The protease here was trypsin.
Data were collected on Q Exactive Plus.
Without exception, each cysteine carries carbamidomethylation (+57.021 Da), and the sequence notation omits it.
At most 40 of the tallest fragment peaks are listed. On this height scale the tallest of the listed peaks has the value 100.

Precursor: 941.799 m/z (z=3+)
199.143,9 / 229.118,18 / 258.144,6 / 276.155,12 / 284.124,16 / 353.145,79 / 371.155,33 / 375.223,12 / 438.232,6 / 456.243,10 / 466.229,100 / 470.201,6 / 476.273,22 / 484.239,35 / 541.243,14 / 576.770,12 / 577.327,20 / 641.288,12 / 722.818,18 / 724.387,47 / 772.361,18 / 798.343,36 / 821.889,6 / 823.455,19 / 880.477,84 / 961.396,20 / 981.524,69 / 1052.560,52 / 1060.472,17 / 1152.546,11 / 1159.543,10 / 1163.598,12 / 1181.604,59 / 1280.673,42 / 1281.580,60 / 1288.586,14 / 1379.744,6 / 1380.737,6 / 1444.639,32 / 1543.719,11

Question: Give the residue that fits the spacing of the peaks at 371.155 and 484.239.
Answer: Gap: 113.084 | Match: leucine or isoleucine (L/I) | Residue mass: 113.084

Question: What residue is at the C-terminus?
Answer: Lysine, symbol K.

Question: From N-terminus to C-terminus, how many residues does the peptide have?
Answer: Peptide length = 27 residues.

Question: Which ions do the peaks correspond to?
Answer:
y2 +EK	276.155
y3 +V	375.223
y4 +T	476.273
y6 +FT	724.387
y7 +V	823.455
y8 +G	880.477
y9 +T	981.524
y10 +A	1052.560
y11 +E	1181.604
y12 +V	1280.673
y13 +V	1379.744
b3 +DPA	284.124
b4 +S	371.155
b5 +I	484.239
b13	1281.580
b14 +Y	1444.639
b15 +V	1543.719
y2-H2O	258.144
y11-H2O	1163.598
b4-H2O	353.145
b5-H2O	466.229
a5	456.243
int. VV	199.143
int. VE	229.118
int. PWGE	470.201
int. PWGEA	541.243
y13 isotope	1380.737

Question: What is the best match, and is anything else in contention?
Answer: DPASIPWGEAGAEYVVEATGVFTTVEK (confidence 98%)